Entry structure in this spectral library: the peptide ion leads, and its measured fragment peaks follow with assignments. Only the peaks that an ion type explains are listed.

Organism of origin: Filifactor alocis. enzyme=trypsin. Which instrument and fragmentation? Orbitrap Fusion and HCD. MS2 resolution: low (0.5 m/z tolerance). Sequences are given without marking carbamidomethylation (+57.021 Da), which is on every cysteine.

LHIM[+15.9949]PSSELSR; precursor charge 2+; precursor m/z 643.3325
175.10/0.04 <y(1)+>
223.13/0.13 <a(2)+>
234.09/0.28 <b(2)-NH3+>
251.12/1.00 <b(2)+>
364.26/0.42 <b(3)+>
365.24/0.05 <b(3)+ isotope>
375.18/0.04 <y(3)+>
511.20/0.19 <b(4)+>
512.28/0.04 <b(4)+ isotope>
573.20/0.04 <y(5)-H2O+>
586.58/0.24 <y(10)++>
591.38/0.07 <y(5)+>
634.48/0.13 <precursor-H2O++>
775.27/0.84 <y(7)+>
776.32/0.30 <y(7)+ isotope>
904.33/0.04 <y(8)-H2O+>
922.32/0.44 <y(8)+>
923.38/0.13 <y(8)+ isotope>
1017.34/0.04 <y(9)-H2O+>
1035.38/0.58 <y(9)+>
1036.42/0.30 <y(9)+ isotope>
Match confidence: 0.99

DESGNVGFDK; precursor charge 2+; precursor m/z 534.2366
147.04/0.10 <y(1)+>
217.03/0.68 <a(2)+>
244.97/0.48 <b(2)+>
262.08/0.09 <y(2)+>
371.09/0.13 <b(4)-H2O+>
409.32/0.09 <y(3)+>
466.19/0.56 <y(4)+>
467.19/0.12 <y(4)+ isotope>
476.67/0.08 <y(9)++>
565.17/0.09 <y(5)+>
679.35/0.07 <y(6)+>
736.28/0.29 <y(7)+>
737.30/0.09 <y(7)+ isotope>
823.24/1.00 <y(8)+>
824.28/0.46 <y(8)+ isotope>
Match confidence: 0.99

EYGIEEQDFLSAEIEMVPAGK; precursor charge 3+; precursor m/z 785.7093
204.19/0.12 <y(2)+>
265.05/0.06 <a(2)+>
372.13/1.00 <y(4)+>
373.07/0.24 <y(4)+ isotope>
471.28/0.24 <y(5)+>
592.27/0.08 <b(5)+>
602.32/0.23 <y(6)+>
713.30/0.08 <y(7)-H2O+>
731.39/0.31 <y(7)+>
732.49/0.06 <y(7)+ isotope>
844.50/0.21 <y(8)+>
849.23/0.07 <b(7)+>
964.30/0.18 <b(8)+>
965.31/0.08 <b(8)+ isotope>
973.40/0.19 <y(9)+>
974.29/0.07 <y(9)+ isotope>
1044.36/0.13 <y(10)+>
1045.43/0.08 <y(10)+ isotope>
1094.43/0.06 <b(9)-NH3+>
1111.51/0.11 <b(9)+>
1131.52/0.15 <y(11)+>
1132.55/0.07 <y(11)+ isotope>
1224.44/0.07 <b(10)+>
1244.50/0.06 <y(12)+>
Match confidence: 0.99